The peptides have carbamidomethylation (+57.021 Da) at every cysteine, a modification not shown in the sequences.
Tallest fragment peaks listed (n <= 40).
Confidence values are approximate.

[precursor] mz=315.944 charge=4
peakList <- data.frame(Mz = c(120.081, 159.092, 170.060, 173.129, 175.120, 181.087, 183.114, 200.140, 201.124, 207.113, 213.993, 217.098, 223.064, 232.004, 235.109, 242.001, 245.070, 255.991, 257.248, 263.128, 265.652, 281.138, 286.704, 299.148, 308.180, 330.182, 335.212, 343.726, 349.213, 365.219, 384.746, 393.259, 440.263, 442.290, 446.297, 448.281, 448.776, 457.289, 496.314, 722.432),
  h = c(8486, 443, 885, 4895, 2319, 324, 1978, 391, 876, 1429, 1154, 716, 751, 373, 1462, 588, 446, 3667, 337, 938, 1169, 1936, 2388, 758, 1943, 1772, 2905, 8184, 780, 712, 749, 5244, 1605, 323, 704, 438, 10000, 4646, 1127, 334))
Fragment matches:
175.120 y1 +R
286.704 y4^2 +IRK
343.726 y5^2 +N
393.259 y6^2 +V
457.289 y7^2 +Q
235.109 b2 +FS
442.290 y3-NH3
335.212 y5-NH3^2
384.746 y6-NH3^2
448.776 y7-NH3^2
217.098 b2-H2O
330.182 b3-H2O
207.113 a2
173.129 SL-CO internal
183.114 SL-H2O internal
201.124 SL internal
120.081 imm. F
Proposed sequence: FSLQVNIRKR
Certainty: 99%
Modified residues: none
Calculated mass: 1259.7462 Da
Bonds covered: 6 of 9
From protein: Seipin (BSCL2, Q96G97)
Precursor neutral mass: 1259.747 Da
Order not fixed by the main ion series: F1-S2, I7-K9

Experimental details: This one is from Homo sapiens. Proteolysis was carried out with trypsin. Precursor fragmentation: HCD.